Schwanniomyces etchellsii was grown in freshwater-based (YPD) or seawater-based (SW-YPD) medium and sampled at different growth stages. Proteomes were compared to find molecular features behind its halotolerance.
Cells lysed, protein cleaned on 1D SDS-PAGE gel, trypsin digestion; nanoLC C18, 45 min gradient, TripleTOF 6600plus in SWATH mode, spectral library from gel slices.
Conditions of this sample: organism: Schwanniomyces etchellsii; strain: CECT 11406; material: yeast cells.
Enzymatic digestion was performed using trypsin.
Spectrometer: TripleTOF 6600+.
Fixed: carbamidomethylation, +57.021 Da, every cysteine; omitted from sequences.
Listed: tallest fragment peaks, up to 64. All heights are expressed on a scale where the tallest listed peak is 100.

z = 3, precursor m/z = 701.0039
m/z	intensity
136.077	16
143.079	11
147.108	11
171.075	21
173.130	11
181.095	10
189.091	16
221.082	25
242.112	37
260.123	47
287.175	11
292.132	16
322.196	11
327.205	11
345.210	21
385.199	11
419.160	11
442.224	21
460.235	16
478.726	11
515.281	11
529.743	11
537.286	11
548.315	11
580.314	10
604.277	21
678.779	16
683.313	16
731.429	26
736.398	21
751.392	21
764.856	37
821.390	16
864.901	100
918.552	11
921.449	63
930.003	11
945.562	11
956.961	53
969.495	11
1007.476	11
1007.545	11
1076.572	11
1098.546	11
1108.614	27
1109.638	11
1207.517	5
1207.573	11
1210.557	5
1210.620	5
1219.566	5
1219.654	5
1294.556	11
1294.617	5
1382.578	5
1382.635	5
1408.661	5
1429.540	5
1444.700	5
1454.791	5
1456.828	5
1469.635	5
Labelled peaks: 136.077 [Y immonium], 171.075 [b2-18], 242.112 [b3-18], 260.123 [b3], 442.224 [b5-18], 460.235 [b5], 604.277 [y10^2+], 683.313 [y12^2+], 731.429 [y6], 736.398 [b7], 764.856 [y13^2+], 821.390 [y14^2+], 864.901 [y15^2+], 921.449 [y16^2+], 956.961 [y17^2+], 1007.476 [y18^2+], 1207.573 [y10]
Hits:
  STAISLYASMDDDDVKEIK - confident
Monoisotopic mass: 2099.9933 Da | Precursor mass error: -1.6 ppm | Intensity explained: 53% | Order taken from the database: A8-S9, M10-D13, D14-K19